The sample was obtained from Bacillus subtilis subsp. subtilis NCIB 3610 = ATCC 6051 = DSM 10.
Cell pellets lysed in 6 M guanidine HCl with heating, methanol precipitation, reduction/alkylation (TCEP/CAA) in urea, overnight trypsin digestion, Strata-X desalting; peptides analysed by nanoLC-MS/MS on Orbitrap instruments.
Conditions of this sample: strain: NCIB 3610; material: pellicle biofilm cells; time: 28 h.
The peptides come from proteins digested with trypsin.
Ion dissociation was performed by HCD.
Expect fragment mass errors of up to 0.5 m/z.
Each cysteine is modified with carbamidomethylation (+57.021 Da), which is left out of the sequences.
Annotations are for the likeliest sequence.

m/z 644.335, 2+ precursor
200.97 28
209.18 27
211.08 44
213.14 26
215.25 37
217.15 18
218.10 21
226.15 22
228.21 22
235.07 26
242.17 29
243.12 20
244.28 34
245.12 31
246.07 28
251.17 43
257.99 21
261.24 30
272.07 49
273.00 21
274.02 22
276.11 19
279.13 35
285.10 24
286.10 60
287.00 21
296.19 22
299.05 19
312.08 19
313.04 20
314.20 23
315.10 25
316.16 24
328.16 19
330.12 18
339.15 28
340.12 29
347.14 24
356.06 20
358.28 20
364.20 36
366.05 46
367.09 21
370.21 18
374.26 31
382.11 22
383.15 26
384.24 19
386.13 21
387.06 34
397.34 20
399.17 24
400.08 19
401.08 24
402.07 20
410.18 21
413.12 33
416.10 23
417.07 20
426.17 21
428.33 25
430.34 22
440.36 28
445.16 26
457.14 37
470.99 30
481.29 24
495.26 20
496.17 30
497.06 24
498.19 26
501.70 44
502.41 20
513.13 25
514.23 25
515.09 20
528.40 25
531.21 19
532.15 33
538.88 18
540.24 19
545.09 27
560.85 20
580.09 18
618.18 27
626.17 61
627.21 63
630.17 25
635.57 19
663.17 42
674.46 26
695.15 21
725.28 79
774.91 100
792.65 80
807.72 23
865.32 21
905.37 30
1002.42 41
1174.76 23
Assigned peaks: 261.24 (y2 +NK); 374.26 (y3 +L); 445.16 (y4 +A); 532.15 (y5 +S); 663.17 (y6 +M); 905.37 (y8 +IE); 1002.42 (y9 +P); 501.70 (y9 2+); 286.10 (b3 +LGD); 383.15 (b4 +P); 496.17 (b5 +I); 356.06 (y3-H2O); 514.23 (y5-H2O); 257.99 (a3)
Proposed peptide: LGDPIEMSALNK [99%]
Modified residues: none | Chemical formula: C55H94N14O19S | Calculated mass: 1286.6540 Da | Matched intensity: 16% | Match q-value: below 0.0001 | From protein: Polyketide synthase PksN (pksN, O31782) | Position in protein: 1403-1414 | Protein's organism: Bacillus subtilis | Measured neutral mass: 1286.655 Da | Residues whose order the peaks leave open: L1-D3, N11-K12